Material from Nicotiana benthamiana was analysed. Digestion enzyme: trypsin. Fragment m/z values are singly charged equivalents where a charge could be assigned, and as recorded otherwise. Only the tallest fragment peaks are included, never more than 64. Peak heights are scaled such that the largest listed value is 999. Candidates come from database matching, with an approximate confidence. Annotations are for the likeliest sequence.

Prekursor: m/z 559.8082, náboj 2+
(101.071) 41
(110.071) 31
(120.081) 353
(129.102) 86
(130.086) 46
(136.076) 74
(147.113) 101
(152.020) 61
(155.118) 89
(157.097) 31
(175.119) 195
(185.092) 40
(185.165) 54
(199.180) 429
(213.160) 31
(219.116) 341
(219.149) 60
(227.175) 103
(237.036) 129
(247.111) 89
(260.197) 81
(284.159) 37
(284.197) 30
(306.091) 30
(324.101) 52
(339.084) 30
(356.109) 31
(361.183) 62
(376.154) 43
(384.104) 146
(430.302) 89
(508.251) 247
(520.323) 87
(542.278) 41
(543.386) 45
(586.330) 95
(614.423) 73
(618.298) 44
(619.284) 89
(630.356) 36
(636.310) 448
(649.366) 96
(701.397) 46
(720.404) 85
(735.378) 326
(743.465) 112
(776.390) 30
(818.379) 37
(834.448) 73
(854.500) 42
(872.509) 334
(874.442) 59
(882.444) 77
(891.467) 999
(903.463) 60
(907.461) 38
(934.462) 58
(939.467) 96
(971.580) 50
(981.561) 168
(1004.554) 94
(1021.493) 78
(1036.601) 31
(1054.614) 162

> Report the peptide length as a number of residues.
Residue count: 10.

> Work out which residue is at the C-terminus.
The residue is lysine (K).

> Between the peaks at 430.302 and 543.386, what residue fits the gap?
The difference is 113.084, which corresponds to leucine or isoleucine (L/I), residue mass 113.084.

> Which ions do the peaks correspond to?
129.10 = y(1)-H2O+; 130.09 = y(1)-NH3+; 147.11 = y(1)+; 219.12 = a(2)+; 247.11 = b(2)+; 260.20 = y(2)+; 376.15 = b(3)+; 430.30 = y(4)+; 543.39 = y(5)+; 614.42 = y(6)+; 743.47 = y(7)+; 854.50 = y(8)-H2O+; 872.51 = y(8)+; 971.58 = y(9)+

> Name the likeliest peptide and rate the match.
M[Oxidation]VEEAIGLLK - very strong

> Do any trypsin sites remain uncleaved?
Missed cleavages: none.